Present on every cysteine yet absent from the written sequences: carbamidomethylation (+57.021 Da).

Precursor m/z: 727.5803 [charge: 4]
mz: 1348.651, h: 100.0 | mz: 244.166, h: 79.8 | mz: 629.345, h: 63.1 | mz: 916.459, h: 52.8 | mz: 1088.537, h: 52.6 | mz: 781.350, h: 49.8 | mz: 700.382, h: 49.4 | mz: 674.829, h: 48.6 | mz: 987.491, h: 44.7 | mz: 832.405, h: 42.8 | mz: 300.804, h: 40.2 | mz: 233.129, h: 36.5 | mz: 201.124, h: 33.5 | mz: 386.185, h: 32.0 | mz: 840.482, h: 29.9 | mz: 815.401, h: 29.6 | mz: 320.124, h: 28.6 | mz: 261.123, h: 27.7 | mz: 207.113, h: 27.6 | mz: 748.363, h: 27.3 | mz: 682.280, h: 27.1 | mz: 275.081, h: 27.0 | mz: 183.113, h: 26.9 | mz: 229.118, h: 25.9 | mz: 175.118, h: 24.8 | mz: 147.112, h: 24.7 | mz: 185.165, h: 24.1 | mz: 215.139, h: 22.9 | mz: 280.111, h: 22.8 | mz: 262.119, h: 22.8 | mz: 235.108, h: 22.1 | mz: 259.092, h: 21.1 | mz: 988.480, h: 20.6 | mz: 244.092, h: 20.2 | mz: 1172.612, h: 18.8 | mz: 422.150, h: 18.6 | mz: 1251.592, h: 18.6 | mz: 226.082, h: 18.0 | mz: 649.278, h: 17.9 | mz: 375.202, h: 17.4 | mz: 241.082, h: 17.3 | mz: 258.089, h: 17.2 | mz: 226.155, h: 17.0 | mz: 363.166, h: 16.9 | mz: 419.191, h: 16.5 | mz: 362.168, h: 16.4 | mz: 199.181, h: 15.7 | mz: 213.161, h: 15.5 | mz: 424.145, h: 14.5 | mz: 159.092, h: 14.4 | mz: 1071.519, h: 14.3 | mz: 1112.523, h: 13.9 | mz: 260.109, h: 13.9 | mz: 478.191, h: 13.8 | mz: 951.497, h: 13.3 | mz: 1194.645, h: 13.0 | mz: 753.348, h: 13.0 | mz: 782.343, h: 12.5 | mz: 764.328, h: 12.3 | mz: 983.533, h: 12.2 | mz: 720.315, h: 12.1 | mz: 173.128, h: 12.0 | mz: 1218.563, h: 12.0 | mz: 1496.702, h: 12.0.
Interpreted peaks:
  1348.65 y12
  244.17 y2
  629.35 y5
  916.46 y8
  1088.54 y10
  781.35 b7
  700.38 y6
  674.83 y12²⁺
  987.49 y9
  233.13 int PY-CO
  201.12 int VE-CO
  386.19 int PCK
  815.40 y7
  320.12 int DFG
  261.12 int PY
  207.11 a2
  748.36 y13²⁺
  682.28 b6
  275.08 int NC
  229.12 int VE
  147.11 y1
  235.11 b2
  259.09 int EE
  244.09 int QD
  422.15 int NCF
  1251.59 y11
  649.28 int PYTATD
  241.08 int EE-H2O
  258.09 int PC
  226.16 y2-H2O
  363.17 b3
  419.19 int DFGV
  362.17 int PYT
  1071.52 y10-NH3
  478.19 b4
  764.33 b7-NH3
Interpretation: YAQDFGVVEENCFPYTATDAPCKPK 99%
Mods: only the fixed ones; Chemical formula: C129H187N31O42S2; Monoisotopic mass: 2906.2891 Da; Mass error: +1.0 ppm; Intensity explained: 68%; Bonds covered: 16 of 24; Measured neutral mass: 2906.292 Da; Residues the ladder does not order: Y1-A2, F5-G6, V8-C12, P21-K23

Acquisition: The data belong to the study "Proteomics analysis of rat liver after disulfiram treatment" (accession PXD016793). Sample origin: Rattus norvegicus. Sample conditions: strain: Sprague-Dawley; material: liver; treatment: disulfiram; dose: 100 mg/kg body weight; medium: standard diet; time: 12 weeks. Proteolysis: trypsin. MS/MS on Q Exactive, fragmentation by HCD.